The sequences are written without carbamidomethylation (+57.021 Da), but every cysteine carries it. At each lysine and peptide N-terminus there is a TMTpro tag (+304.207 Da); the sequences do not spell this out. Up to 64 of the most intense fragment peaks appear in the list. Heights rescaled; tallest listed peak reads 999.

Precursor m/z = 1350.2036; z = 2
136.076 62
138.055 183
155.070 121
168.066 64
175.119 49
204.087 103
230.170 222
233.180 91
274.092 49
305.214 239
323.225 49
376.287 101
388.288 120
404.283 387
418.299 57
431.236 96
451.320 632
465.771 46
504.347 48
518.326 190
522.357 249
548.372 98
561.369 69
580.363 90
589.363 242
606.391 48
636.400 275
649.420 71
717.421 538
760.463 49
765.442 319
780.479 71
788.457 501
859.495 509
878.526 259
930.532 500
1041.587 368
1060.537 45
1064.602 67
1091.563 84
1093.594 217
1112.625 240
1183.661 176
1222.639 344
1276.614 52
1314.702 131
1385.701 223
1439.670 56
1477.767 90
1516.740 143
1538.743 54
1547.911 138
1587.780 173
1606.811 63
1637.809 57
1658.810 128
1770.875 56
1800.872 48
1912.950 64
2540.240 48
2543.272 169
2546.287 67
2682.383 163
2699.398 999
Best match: VNAQAAAYEYMAAYIENAK, very strong
Chemical formula: C109[13C]14H189N25[15N]4O36S; Calculated mass: 2698.3922 Da; Share of listed intensity explained: 75%; Bonds covered: 18 of 18; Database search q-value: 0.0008; From protein: COP9 signalosome complex subunit 5 (COPS5, A0A9F2QX98); Neutral mass: 2698.393 Da; Order taken from the database: none
Peak identities: y1 at 451.320; y2 at 522.357; y3 at 636.400; y4 at 765.442; y5 at 878.526; y6 at 1041.587; y7 at 1112.625; y8 at 1183.661; y9 at 1314.702; y10 at 1477.767; y11 at 1606.811; b1 at 404.283; b2 at 518.326; b3 at 589.363; b4 at 717.421; b5 at 788.457; b6 at 859.495; b7 at 930.532; b8 at 1093.594; b9 at 1222.639; b10 at 1385.701; b11 at 1516.740; b12 at 1587.780; b13 at 1658.810; y2-H2O at 504.347; a1 at 376.287; a3 at 561.369; a5 at 760.463; precursor at 2699.398; imm(Y) at 136.076; tag ion at 305.214

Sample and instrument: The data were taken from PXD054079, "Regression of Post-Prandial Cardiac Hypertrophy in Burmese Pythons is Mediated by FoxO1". The biological source of the sample is Python bivittatus. Protein cleavage by trypsin. The instrument was Q Exactive HF-X. Multiply charged fragments may be listed at their singly charged m/z, since the data were charge-deconvoluted.